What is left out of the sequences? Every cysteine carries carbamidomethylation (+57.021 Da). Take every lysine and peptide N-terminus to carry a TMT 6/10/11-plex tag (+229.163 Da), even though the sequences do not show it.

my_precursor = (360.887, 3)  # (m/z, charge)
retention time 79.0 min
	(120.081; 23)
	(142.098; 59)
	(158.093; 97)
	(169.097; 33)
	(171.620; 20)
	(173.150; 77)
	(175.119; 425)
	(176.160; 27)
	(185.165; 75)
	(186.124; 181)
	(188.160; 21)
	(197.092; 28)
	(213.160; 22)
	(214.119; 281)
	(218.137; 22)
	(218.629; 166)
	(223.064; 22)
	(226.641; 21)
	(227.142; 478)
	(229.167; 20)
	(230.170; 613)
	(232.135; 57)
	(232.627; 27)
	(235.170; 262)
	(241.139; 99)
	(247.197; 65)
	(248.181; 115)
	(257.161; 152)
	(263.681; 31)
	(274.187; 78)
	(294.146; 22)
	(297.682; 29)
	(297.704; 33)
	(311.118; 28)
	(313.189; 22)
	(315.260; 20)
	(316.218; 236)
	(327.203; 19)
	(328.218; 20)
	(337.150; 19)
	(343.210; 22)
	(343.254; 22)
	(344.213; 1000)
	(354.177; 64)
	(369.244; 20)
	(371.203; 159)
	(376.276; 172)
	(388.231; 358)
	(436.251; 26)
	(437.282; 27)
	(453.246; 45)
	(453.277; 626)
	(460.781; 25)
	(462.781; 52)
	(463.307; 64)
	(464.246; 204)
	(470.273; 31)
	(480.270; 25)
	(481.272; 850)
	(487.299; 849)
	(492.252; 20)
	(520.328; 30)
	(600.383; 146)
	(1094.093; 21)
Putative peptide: NHIVNVR, probability 99%
Calculated monoisotopic mass: 1079.6403 Da; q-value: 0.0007; Organism: Homo sapiens; Residues whose order the peaks leave open: none
Fragment matches:
- 344.213: b_1
- 481.272: b_2
- 487.299: y_4
- 453.277: a_2
- 230.170: whole tag
- 175.119: y_1
- 388.231: y_3
- 214.119: VN internal
- 316.218: a_1
- 464.246: b_2-NH3
- 186.124: VN-CO internal
- 371.203: y_3-NH3
- 257.161: y_2-NH3
- 600.383: y_5
- 241.139: b_2^2
- 158.093: y_1-NH3
- 274.187: y_2
- 185.165: IV-CO internal
- 232.135: b_2-H2O^2
- 470.273: y_4-NH3
- 297.682: b_3^2
- 232.627: b_2-NH3^2
- 313.189: VNV internal
- 213.160: IV internal
- 327.203: IVN internal

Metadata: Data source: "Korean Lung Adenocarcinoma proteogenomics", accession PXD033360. Source species: Homo sapiens. The sample: material: lung tissue; clinical group: never-smoker lung adenocarcinoma without EGFR or ALK alteration; extract: tryptic peptides, high-pH reversed-phase fraction, global proteome; fraction: 18. Digest: trypsin. MS instrument: Q Exactive | fragmentation: HCD.